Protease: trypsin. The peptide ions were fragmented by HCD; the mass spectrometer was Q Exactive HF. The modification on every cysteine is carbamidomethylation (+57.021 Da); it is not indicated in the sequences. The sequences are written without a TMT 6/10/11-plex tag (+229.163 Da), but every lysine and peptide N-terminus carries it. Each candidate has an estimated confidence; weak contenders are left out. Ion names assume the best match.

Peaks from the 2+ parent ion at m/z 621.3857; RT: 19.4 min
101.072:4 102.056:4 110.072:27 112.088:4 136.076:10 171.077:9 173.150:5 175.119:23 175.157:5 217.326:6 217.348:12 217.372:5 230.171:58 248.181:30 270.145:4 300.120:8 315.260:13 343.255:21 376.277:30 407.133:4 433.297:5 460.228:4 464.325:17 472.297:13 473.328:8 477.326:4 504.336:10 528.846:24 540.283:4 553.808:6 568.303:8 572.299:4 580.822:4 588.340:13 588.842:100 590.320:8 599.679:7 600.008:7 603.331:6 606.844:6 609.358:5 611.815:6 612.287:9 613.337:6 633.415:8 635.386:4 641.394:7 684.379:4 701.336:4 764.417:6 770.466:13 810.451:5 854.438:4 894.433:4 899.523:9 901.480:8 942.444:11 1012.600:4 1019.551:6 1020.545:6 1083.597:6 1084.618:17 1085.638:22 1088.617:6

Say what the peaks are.
y1 +K (376.277), y4 +GSI (633.415), y5 +H (770.466), y6 +E (899.523), b1 +I (343.255), b2 +E (472.297), b3 +H (609.358), a1 (315.260), immonium E (102.056), immonium H (110.072), whole tag (230.171)

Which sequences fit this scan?
IEHGSIK [0.95]

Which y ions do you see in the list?
y1, y4, y5 and y6.

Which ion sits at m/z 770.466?
The identity of the m/z 770.466 peak is y5: the last 5 residues (HGSIK), charge 1+.

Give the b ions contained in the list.
b1, b2 and b3.